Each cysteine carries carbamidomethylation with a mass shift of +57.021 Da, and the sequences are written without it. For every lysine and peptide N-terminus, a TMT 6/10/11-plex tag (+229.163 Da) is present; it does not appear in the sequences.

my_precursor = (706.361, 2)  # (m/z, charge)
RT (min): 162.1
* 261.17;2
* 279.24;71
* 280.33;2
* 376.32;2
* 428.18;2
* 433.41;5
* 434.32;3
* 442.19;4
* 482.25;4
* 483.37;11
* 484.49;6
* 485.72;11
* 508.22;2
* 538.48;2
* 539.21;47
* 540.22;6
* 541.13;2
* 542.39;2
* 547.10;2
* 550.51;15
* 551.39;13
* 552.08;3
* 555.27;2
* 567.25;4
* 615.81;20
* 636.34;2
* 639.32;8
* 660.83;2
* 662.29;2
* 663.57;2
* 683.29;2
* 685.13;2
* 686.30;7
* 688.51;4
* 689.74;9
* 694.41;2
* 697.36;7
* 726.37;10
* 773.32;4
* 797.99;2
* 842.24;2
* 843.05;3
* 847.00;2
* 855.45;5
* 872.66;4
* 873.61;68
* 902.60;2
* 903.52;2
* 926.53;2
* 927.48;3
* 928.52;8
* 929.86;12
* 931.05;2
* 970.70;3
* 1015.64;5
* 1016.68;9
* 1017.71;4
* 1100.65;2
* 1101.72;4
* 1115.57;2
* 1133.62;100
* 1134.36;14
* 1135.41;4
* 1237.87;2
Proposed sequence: YFVSFPYPY
How sure: confident, 99%
Runners-up: none
Formula: C71[13C]4H95N10[15N]O16
Theoretical neutral mass: 1410.7063 Da
Cleavages seen: 5 of 8
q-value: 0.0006
Species: Paratrimastix pyriformis
Neutral mass: 1410.707 Da
Cleavage: one end was not made by the enzyme
Order not shown by the fragments: Y1-V3, P8-Y9
Peaks accounted for:
279.24: y2
442.19: y3
539.21: y4
639.32: b3
686.30: y5
697.36: precursor-H2O 2+
726.37: b4
773.32: y6
855.45: b5-H2O
873.61: b5
1115.57: b7-H2O
1133.62: b7

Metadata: Organism: Paratrimastix pyriformis. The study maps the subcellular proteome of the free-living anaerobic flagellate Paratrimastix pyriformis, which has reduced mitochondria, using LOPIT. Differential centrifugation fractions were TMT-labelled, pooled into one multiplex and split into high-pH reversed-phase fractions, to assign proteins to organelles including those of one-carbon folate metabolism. Experimental condition: material: cells; tmt channels: differential centrifugation subcellular fractions (LOPIT). Proteolytic enzyme: trypsin. The peptide ions were fragmented by CID; the mass spectrometer was Orbitrap Fusion. Fragment masses are of low resolution, good to about 0.5 m/z.